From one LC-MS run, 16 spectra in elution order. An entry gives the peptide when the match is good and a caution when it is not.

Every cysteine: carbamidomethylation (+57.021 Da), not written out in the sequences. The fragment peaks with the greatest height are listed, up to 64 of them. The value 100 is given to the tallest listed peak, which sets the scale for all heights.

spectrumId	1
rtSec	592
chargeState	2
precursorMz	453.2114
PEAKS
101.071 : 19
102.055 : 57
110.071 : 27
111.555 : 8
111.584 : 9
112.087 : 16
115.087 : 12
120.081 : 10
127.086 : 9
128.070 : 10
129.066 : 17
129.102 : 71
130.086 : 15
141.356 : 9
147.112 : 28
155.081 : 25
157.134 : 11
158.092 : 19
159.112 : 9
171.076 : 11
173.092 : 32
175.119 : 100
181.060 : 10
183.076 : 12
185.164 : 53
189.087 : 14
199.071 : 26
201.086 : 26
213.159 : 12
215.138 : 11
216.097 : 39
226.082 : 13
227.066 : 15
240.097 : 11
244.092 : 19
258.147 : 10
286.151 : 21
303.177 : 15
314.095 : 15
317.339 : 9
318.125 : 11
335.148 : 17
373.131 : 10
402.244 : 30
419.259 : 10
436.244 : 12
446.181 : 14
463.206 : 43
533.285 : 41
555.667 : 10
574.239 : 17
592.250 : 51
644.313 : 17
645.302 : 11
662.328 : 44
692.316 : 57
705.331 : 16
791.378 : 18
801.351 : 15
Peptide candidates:
* NEEMVQR - 0.99
PTMs: none | Monoisotopic mass: 904.4073 Da | Residues the ladder does not order: N1-E2
Identified fragments: y1 = 175.119; immonium E = 102.055; y5 = 662.328; y4 = 533.285; a2 = 216.097; y3 = 402.244; y2-NH3 = 286.151; b2 = 244.092; y1-NH3 = 158.092; immonium Q = 101.071; y5-H2O = 644.313; immonium R-NH3 = 112.087; b2-NH3 = 227.066; y2 = 303.177; b2-H2O = 226.082; y5-NH3 = 645.302; b3 = 373.131

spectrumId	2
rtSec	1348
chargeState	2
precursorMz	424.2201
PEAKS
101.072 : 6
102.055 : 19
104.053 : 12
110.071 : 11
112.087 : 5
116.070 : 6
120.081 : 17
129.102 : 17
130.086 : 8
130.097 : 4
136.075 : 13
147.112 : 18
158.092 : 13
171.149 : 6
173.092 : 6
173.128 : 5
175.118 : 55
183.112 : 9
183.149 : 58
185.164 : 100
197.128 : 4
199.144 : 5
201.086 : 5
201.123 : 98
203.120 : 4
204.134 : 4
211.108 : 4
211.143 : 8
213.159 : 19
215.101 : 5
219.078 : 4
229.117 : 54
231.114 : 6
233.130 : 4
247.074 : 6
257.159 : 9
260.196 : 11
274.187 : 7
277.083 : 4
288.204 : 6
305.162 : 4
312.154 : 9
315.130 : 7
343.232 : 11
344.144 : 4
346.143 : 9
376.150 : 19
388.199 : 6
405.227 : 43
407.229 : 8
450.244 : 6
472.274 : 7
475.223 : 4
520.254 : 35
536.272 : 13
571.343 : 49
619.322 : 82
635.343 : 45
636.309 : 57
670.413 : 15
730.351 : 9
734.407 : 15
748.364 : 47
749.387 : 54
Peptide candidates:
* VEVDMVR - 0.99
PTMs: none | Monoisotopic mass: 846.4269 Da | Residues the ladder does not order: none
Identified fragments: a2 = 201.123; y5 = 619.322; y1 = 175.118; b2 = 229.117; y6 = 748.364; y3 = 405.227; y4 = 520.254; immonium E = 102.055; y1-NH3 = 158.092; immonium M = 104.053; y6-H2O = 730.351; int VDM = 346.143; y2-NH3 = 257.159; y2 = 274.187; y3-NH3 = 388.199; immonium R-NH3 = 112.087; b2-H2O = 211.108; int EVD = 344.144

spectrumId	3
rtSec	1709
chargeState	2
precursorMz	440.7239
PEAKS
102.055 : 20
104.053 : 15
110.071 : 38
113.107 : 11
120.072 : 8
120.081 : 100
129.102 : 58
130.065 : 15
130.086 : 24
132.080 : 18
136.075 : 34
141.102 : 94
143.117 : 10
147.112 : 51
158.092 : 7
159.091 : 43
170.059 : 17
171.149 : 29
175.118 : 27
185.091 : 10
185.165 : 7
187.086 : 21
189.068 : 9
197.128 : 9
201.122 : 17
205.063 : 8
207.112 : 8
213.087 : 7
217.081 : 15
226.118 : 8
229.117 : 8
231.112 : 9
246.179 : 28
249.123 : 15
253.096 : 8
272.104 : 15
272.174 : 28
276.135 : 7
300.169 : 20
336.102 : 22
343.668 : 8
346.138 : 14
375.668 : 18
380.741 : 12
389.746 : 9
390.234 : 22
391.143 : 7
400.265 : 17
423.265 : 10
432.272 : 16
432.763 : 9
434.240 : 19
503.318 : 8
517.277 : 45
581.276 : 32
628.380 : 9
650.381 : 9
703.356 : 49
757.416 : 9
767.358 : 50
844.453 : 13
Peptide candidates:
* IWM[Oxidation]GMVK - 0.95
PTMs: oxidation on M3 | Monoisotopic mass: 879.4347 Da | Residues the ladder does not order: G4-M5
Identified fragments: y1-H2O = 129.102; y1 = 147.112; y6 = 767.358; y6-CH4SO = 703.356; y5-CH4SO = 517.277; immonium W = 159.091; y5 = 581.276; a2 = 272.174; y2 = 246.179; y1-NH3 = 130.086; int M[Oxidation]GM = 336.102; b2 = 300.169; y4 = 434.240; y6-NH3^2 = 375.668; immonium M = 104.053; int WM[Oxidation]G = 391.143

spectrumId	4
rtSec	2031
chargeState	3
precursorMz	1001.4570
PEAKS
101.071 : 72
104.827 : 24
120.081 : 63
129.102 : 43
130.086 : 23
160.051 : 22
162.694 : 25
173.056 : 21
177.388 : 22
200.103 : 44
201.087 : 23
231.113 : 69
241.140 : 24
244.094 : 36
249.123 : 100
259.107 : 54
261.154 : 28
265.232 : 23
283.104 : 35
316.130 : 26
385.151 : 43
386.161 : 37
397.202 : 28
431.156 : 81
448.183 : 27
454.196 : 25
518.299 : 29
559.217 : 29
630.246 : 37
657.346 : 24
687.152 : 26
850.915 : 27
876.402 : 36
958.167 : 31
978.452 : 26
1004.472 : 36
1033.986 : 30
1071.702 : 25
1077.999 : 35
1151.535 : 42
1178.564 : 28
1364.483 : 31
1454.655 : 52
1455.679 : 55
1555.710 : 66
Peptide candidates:
* EFGDQAEAAQDATLTTTTFQNEDEKNK - 0.90
PTMs: none | Monoisotopic mass: 3001.3425 Da | Residues the ladder does not order: E1-A8, A9-Q10, D11-L14, N21-D23, E24-K25, N26-K27
Identified fragments: a2 = 249.123; b4-H2O = 431.156; immonium Q = 101.071; y13 = 1555.710; immonium F = 120.081; b2-H2O = 259.107; y12 = 1454.655; int QA = 200.103; y1-H2O = 129.102; y9 = 1151.535; b6-H2O = 630.246; y8 = 1004.472; y7 = 876.402; y19^2 = 1077.999; y18-NH3^2 = 1033.986; y4 = 518.299; b5-H2O = 559.217; y2 = 261.154; int FGDQ = 448.183; b3-H2O = 316.130; y17^2 = 978.452; y1-NH3 = 130.086; int AE = 201.087; int GD = 173.056

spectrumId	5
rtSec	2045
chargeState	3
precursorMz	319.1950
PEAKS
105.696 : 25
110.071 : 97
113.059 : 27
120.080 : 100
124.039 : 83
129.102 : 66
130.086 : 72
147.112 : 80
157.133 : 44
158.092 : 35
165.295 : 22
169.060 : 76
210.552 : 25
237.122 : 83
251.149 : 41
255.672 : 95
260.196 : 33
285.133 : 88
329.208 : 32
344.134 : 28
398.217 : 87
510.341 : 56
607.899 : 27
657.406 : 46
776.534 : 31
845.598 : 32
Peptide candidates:
* NAIFHLLK - 0.98
PTMs: none | Monoisotopic mass: 954.5651 Da | Residues the ladder does not order: N1-I3, H5-L6
Identified fragments: immonium F = 120.080; immonium H = 110.071; y4^2 = 255.672; int FH = 285.133; int IFH = 398.217; y1 = 147.112; b2-NH3 = 169.060; y1-NH3 = 130.086; y1-H2O = 129.102; y4 = 510.341; y5 = 657.406; int HL = 251.149; a2 = 158.092; y2 = 260.196; y5^2 = 329.208

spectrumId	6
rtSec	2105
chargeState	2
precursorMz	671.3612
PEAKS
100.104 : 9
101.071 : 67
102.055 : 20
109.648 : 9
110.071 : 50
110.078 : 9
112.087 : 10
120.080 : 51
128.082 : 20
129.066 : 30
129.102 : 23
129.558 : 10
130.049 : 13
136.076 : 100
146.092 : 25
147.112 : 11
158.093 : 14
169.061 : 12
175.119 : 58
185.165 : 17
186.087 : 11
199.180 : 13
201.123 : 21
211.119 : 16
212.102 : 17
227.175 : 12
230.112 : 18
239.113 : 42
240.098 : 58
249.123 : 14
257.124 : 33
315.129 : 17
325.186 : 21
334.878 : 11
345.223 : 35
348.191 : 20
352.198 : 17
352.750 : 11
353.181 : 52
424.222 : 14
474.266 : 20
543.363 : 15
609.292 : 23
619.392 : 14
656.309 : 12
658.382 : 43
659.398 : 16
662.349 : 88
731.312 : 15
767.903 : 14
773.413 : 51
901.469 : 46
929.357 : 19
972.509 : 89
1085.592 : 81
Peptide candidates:
* QQLAQDALEGLR - 0.99
PTMs: none | Monoisotopic mass: 1340.7048 Da | Residues the ladder does not order: A7-L8, G10-L11
Identified fragments: y9 = 972.509; p-H2O^2 = 662.349; y10 = 1085.592; a1 = 101.071; y1 = 175.119; b2-NH3 = 240.098; b3-NH3 = 353.181; y7 = 773.413; y8 = 901.469; y6 = 658.382; b2-H2O = 239.113; y3 = 345.223; b2 = 257.124; y4 = 474.266; immonium E = 102.055; int AQD = 315.129; b3-H2O = 352.198; y1-NH3 = 158.093; b4-NH3 = 424.222; immonium R-NH3 = 112.087

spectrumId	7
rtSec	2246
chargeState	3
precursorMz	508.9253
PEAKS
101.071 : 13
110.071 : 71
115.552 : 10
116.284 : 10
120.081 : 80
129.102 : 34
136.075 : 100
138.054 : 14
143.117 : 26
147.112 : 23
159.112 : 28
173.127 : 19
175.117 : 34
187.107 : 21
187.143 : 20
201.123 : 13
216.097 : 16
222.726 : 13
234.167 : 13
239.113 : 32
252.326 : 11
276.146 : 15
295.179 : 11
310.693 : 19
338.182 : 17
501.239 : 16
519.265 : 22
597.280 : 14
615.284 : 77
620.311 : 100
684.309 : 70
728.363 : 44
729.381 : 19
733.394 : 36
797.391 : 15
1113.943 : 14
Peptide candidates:
* HTVYNIITNFM[Oxidation]R - 0.99
PTMs: oxidation on M11 | Monoisotopic mass: 1523.7555 Da | Residues the ladder does not order: H1-T2, T8-M11
Identified fragments: y5-CH4SO = 620.311; immonium Y = 136.075; immonium F = 120.081; b5 = 615.284; immonium H = 110.071; y5 = 684.309; b6 = 728.363; y6-CH4SO = 733.394; y1 = 175.117; b2 = 239.113; y4-CH4SO = 519.265; int TV-CO = 173.127; b3 = 338.182; b4 = 501.239; int TN = 216.097; y6 = 797.391; b5-H2O = 597.280; int TV = 201.123

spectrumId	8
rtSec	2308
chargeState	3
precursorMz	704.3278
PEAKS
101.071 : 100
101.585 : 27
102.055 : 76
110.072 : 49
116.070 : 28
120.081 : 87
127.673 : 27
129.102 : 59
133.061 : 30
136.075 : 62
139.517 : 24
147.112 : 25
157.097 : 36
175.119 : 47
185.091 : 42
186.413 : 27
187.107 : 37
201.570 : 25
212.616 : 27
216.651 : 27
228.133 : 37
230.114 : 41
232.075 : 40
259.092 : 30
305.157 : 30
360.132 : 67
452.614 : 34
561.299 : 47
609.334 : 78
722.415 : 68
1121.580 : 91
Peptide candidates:
* ACQVGSEEEPSSQLTSVFR - 0.90
PTMs: only the fixed ones | Monoisotopic mass: 2109.9637 Da | Residues the ladder does not order: A1-C2, V4-E9, P10-Q13, T15-F18
Identified fragments: immonium Q = 101.071; y10 = 1121.580; immonium F = 120.081; y5 = 609.334; immonium E = 102.055; y6 = 722.415; b3 = 360.132; y10^2 = 561.299; y1 = 175.119; b2 = 232.075; y2-NH3 = 305.157

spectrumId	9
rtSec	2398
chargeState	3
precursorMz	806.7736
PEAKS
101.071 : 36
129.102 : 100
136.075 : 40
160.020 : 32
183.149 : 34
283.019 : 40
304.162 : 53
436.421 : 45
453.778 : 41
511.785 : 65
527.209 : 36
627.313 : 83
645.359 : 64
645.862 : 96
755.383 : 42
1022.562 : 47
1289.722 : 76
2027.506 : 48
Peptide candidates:
* KM[Oxidation]GLVDQLVEPLGPGLKPPEER - 0.60
* none of these - 0.40
Identified fragments: y12^2 M+1 = 645.862; y5 = 627.313; y12 = 1289.722; y9^2 = 511.785; y12^2 = 645.359; y2 = 304.162; y9 = 1022.562; immonium Q = 101.071

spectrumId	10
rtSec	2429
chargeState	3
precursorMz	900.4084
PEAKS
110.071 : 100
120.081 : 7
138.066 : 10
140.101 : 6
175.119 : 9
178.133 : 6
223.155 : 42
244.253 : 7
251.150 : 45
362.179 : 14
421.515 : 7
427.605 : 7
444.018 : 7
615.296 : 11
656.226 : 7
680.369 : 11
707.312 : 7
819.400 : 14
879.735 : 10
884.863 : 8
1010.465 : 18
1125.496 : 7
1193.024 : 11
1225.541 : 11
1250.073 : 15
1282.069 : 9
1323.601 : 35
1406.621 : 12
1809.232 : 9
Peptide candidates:
* HLEYYLLHCM[Oxidation]PTDSQDSLFASR - 0.90
PTMs: oxidation on M10 | Monoisotopic mass: 2698.2156 Da | Residues the ladder does not order: H1-L2, E3-L6, L7-C9, P11-T12, D13-D16, S17-S21
Identified fragments: immonium H = 110.071; b2 = 251.150; a2 = 223.155; y12 = 1323.601; b6 = 819.400; b3-H2O = 362.179; y6 = 680.369; b9^2 = 615.296; y1 = 175.119; y10 = 1125.496; immonium F = 120.081

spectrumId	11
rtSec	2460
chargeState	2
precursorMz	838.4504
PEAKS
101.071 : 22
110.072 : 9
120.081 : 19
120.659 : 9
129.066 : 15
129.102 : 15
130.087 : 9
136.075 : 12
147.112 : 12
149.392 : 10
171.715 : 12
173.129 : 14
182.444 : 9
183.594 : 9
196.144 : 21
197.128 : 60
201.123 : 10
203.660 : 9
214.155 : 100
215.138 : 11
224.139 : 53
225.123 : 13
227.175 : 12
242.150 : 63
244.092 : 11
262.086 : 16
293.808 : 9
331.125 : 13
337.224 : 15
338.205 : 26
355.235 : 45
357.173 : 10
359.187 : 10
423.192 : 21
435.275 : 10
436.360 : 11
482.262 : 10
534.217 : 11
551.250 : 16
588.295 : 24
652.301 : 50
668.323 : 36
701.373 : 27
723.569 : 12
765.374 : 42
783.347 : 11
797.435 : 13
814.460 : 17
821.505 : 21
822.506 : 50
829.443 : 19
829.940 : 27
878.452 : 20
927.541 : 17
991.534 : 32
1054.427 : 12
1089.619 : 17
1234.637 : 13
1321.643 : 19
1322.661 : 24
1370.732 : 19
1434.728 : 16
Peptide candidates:
* QLLSNELLLTQM[Oxidation]EK - 0.99
PTMs: oxidation on M12 | Monoisotopic mass: 1674.8862 Da | Residues the ladder does not order: Q1-L2, N5-E6, M12-E13
Identified fragments: a2 = 214.155; b2 = 242.150; int LT-H2O = 197.128; b2-H2O = 224.139; y5 = 652.301; b3 = 355.235; y6 = 765.374; b6-NH3 = 668.323; y8 = 991.534; p-NH3^2 = 829.940; b3-NH3 = 338.205; y5-CH4SO = 588.295; a1 = 101.071; y3 = 423.192; y7 = 878.452; y11 = 1321.643; p-H2O^2 = 829.443; y8-CH4SO = 927.541; y7-CH4SO = 814.460; y4 = 551.250; y12 = 1434.728; b3-H2O = 337.224; y1-H2O = 129.102; int LS-CO = 173.129; int SNE = 331.125; y10 = 1234.637; b2-NH3 = 225.123; y1 = 147.112; int LL = 227.175; y4-NH3 = 534.217; int NE = 244.092; int LT = 215.138; int LS = 201.123; int NEL = 357.173; y1-NH3 = 130.087

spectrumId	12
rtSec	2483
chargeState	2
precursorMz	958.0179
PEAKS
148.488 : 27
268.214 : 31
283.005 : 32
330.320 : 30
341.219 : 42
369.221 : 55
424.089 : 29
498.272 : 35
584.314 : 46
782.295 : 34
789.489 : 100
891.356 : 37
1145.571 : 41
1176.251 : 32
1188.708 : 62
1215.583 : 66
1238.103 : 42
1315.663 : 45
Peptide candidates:
* LVQLFVAGDTSTVSPPAGR - 0.60
* none of these - 0.40
Identified fragments: y13 = 1215.583; y6 = 584.314; b3 = 341.219

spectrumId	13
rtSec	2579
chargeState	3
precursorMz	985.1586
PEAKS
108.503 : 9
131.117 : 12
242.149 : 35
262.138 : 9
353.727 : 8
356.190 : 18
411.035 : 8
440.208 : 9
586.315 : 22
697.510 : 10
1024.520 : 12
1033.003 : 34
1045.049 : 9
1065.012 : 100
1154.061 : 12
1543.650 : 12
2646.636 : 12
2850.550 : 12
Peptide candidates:
* LQNVEQLPPDEIKELCQSVM[Oxidation]PAGVDK - 0.60
* none of these - 0.40
Identified fragments: y19^2 = 1065.012; b2 = 242.149; y19-CH4SO^2 = 1033.003; y6 = 586.315; b3 = 356.190; y2 = 262.138; int PAGVD = 440.208

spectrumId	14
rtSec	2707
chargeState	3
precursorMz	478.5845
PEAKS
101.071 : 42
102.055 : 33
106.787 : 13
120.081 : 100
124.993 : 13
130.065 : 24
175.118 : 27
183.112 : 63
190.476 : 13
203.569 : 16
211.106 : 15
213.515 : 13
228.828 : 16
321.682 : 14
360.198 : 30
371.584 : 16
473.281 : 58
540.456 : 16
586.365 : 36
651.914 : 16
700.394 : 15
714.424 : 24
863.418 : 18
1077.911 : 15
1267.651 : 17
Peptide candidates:
* EVESFQQLLNAR - 0.90
PTMs: none | Monoisotopic mass: 1432.7310 Da | Residues the ladder does not order: E1-Q6, N10-A11
Identified fragments: immonium F = 120.081; y4 = 473.281; immonium Q = 101.071; y5 = 586.365; a1 = 102.055; y3 = 360.198; y1 = 175.118; y6 = 714.424; b2-H2O = 211.106

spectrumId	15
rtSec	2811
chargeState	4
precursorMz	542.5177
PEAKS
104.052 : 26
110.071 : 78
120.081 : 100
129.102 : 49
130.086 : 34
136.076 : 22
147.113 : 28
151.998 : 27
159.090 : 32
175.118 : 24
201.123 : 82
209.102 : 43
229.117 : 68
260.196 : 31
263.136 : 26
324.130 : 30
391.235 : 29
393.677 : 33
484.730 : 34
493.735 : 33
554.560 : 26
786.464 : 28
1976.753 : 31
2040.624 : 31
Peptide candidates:
* HADPLHDLSFDNSDLVMLK - 0.90
PTMs: none | Monoisotopic mass: 2166.0416 Da | Residues the ladder does not order: H1-A2, P4-D7, L8-S9, F10-V16
Identified fragments: immonium F = 120.081; int LS = 201.123; immonium H = 110.071; int DL = 229.117; y1-H2O = 129.102; b2 = 209.102; y1-NH3 = 130.086; b9-H2O^2 = 484.730; b9^2 = 493.735; b7^2 = 393.677; y2 = 260.196; b3 = 324.130; y3 = 391.235; y1 = 147.113; immonium M = 104.052

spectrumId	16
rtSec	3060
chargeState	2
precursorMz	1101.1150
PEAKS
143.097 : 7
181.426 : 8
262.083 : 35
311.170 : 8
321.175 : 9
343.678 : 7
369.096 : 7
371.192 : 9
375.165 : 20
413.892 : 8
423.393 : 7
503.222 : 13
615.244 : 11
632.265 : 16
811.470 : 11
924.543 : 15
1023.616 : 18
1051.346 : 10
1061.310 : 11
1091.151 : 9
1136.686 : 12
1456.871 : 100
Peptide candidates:
* M[Oxidation]NLQEIPPLVYQLLVLSSK - 0.90
PTMs: oxidation on M1 | Monoisotopic mass: 2200.2177 Da | Residues the ladder does not order: M1-N2, P7-L16, S17-K19
Identified fragments: y13 = 1456.871; b2 = 262.083; b3 = 375.165; b5 = 632.265; b4 = 503.222; b5-NH3 = 615.244; y3 = 321.175; int LQE = 371.192; b3-CH4SO = 311.170

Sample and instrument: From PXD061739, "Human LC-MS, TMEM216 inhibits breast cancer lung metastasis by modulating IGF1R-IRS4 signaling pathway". Sample from Homo sapiens. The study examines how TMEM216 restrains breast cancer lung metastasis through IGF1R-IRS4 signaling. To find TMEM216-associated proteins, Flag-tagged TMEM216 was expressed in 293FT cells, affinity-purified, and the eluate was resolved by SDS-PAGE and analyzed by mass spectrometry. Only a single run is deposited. Anti-Flag affinity purification from Flag-TMEM216 293FT cell extracts, SDS-PAGE with Coomassie staining, band excision, trypsin digestion, nanoLC-MS/MS on Q Exactive, MASCOT search. The sample: strain: 293FT; material: cells; genotype: Flag-TMEM216 expression; treatment: Flag pull-down, bait TMEM216; extract: anti-Flag affinity eluate, SDS-PAGE gel band. Enzyme: trypsin. Note that the data were acquired on Q Exactive with HCD fragmentation.